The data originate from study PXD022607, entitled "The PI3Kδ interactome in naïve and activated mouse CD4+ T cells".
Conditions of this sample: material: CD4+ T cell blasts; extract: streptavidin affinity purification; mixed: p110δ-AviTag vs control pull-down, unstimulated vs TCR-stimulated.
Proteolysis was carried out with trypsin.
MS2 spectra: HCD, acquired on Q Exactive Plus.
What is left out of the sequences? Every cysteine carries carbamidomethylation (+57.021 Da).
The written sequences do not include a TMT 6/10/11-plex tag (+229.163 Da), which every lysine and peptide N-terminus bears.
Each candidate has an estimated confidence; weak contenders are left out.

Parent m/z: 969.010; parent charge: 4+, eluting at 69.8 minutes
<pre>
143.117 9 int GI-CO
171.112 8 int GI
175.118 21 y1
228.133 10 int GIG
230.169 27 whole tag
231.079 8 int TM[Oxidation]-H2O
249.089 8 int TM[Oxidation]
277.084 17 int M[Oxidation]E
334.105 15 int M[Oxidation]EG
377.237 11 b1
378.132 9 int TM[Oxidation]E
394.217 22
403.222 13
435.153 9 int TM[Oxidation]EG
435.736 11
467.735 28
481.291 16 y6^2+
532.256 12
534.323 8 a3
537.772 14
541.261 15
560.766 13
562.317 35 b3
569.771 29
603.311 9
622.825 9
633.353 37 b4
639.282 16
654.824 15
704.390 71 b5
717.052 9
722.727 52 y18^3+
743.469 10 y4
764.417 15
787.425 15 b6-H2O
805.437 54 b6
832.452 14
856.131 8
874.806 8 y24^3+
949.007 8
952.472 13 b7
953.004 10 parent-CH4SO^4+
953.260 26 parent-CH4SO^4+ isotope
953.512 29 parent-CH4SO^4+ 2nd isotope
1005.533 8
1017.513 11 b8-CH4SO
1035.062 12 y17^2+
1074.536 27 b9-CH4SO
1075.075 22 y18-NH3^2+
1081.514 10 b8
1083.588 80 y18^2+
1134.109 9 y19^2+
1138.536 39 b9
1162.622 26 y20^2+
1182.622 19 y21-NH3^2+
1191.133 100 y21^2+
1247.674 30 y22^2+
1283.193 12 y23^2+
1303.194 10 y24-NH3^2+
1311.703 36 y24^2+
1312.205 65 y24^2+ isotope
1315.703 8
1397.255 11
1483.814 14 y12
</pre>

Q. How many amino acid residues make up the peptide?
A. Its length is 34 residues.

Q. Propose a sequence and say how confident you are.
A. FGQAATM[Oxidation]EGIGAIGGTPPAFNRPAPGAEFAPNKR 99%

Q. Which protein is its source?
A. Non-POU domain-containing octamer-binding protein (Nono, Q99K48), residues 437 to 470.

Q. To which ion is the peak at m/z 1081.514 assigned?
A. The annotation at m/z 1081.514 is b8, which stands for the first 8 residues (FGQAATME), charge 1+.

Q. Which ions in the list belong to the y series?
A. y1, y4, y6, y12, y17, y18, y19, y20, y21, y22, y23 and y24.

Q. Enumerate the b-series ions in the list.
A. b1, b3, b4, b5, b6, b7, b8 and b9.